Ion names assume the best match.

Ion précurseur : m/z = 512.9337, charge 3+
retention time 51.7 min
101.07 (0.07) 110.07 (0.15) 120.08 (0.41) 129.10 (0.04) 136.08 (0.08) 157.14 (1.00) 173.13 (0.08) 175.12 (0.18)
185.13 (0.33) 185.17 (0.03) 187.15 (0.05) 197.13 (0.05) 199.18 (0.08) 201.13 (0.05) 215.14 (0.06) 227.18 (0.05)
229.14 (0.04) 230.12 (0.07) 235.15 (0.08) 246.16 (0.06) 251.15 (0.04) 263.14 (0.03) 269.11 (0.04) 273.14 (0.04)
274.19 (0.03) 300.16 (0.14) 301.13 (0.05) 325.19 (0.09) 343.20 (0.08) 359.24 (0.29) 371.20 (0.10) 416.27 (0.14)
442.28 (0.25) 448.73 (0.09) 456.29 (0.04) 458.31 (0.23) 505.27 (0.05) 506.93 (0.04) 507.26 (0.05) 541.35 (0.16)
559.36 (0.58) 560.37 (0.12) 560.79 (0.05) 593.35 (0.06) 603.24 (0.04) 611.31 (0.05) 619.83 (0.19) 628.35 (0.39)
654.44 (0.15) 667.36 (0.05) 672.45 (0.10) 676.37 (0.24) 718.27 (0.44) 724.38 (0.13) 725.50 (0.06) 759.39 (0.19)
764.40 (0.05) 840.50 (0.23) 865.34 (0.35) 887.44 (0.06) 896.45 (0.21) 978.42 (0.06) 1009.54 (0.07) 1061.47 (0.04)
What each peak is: 559.36 = y5+, 718.27 = b6+, 120.08 = immonium F, 865.34 = b7+, 359.24 = y3+, 458.31 = y4+, 175.12 = y1+, 541.35 = y5-H2O+, 654.44 = y6-H2O+, 672.45 = y6+, 246.16 = y2+, 507.26 = parent-H2O+++ 13C, 603.24 = b5+, 506.93 = parent-H2O+++, 229.14 = y2-NH3+, 1061.47 = b9-H2O+
Top hit: ERSDDDFLTVIAR, very high
Mods: none | Molecular formula: C65H105N19O24 | Mass error: +13.8 ppm
Apparently also in the isolation window: AILTQLHMPDLQR/3 at m/z 512.62, with 185.13 = b2+, 416.27 = y3+, 628.35 = y5+, 759.39 = y6+, 896.45 = y7+, 1009.54 = y8+

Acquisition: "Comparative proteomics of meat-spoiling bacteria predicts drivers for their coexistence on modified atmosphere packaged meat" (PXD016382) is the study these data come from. The sample: material: bacterial cells; medium: meat simulation medium; time: exponential growth phase. The proteins had been digested by trypsin. Instrument used: Q Exactive HF-X. Fragmentation used: HCD.